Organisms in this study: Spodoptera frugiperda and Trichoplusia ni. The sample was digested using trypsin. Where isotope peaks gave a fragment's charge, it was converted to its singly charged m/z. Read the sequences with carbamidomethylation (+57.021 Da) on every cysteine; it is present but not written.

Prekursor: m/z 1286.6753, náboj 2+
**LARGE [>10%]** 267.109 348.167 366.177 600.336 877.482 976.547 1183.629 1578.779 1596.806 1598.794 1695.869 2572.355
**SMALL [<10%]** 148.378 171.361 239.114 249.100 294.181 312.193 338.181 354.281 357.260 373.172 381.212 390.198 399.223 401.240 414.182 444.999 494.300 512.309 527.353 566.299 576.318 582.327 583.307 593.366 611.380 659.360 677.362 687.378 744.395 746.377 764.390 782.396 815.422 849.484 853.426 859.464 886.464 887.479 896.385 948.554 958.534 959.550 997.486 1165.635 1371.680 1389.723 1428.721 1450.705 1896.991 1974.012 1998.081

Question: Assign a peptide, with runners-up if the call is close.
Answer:
  HEVPLTSLVPAGGMPSIAAGSPINEK	99%

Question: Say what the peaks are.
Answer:
* 390.198 = y3
* 600.336 = y5
* 687.378 = y6
* 744.395 = y7
* 815.422 = y8
* 886.464 = y9
* 1183.629 = y12
* 1371.680 = y14
* 1428.721 = y15
* 1596.806 = y17
* 1695.869 = y18
* 267.109 = b2
* 366.177 = b3
* 576.318 = b5
* 677.362 = b6
* 764.390 = b7
* 877.482 = b8
* 976.547 = b9
* 1389.723 = b14
* 373.172 = y3-NH3
* 582.327 = y5-H2O
* 583.307 = y5-NH3
* 1165.635 = y12-H2O
* 1578.779 = y17-H2O
* 249.100 = b2-H2O
* 348.167 = b3-H2O
* 659.360 = b6-H2O
* 746.377 = b7-H2O
* 859.464 = b8-H2O
* 958.534 = b9-H2O
* 239.114 = a2
* 338.181 = a3
* 849.484 = a8
* 948.554 = a9
* 2572.355 = p
* 294.181 = int PLT-H2O
* 312.193 = int PLT
* 399.223 = int PLTS
* 401.240 = int TSLV
* 414.182 = int PAGGM
* 512.309 = int PLTSL
* 611.380 = int PLTSLV